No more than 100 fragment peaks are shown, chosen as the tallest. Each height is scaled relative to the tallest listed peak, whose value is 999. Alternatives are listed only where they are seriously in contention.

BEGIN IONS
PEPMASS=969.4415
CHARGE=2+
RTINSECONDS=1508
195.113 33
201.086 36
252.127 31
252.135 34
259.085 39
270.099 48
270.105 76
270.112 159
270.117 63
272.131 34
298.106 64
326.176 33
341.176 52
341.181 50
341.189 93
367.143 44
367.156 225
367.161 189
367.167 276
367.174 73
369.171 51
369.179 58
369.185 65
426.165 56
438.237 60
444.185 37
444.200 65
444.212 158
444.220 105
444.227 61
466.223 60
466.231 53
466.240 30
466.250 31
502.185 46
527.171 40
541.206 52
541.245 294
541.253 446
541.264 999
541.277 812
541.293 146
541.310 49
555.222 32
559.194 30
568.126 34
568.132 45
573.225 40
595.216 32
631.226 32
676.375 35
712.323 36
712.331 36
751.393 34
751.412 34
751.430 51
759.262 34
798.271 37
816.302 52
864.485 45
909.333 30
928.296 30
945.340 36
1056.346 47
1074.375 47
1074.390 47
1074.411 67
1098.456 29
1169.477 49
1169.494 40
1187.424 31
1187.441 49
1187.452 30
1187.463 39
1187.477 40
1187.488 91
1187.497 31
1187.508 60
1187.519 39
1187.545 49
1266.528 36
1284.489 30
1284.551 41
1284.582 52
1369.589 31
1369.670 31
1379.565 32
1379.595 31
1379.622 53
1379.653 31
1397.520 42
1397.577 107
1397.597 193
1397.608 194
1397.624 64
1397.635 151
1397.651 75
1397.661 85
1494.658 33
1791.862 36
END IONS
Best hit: AGEEGEAGDEELPLPPGDVG, probability 0.90
Modified residues: none
Elemental formula: C81H124N20O35
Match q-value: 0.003
Source protein: Phosphatidylinositol 4-kinase type 2-beta (PI4K2B, Q8TCG2)
Species: Homo sapiens
Neutral mass: 1936.868 Da
Order not shown by the fragments: A1-E6, A7-D9, P13-L14, P16-G20
Explained peaks: int(PPG) 252.135 | int(PPGD) 367.161 | int(PGDV) 369.179 | b5-H2O 426.165 | y5 444.212 | int(PPGDV) 466.231 | y6 541.264 | b6 573.225 | y8 751.393 | b9 816.302 | y9 864.485 | b10 945.340 | b11 1074.390 | b12-H2O 1169.477 | b12 1187.463 | b13-H2O 1266.528 | b14-H2O 1379.595 | b14 1397.608 | b15 1494.658

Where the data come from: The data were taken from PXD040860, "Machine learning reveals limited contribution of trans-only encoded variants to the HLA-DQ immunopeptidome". The specimen is from Homo sapiens. Data were acquired on peptides that had not been treated with a protease. The mass spectrometer was TripleTOF 5600.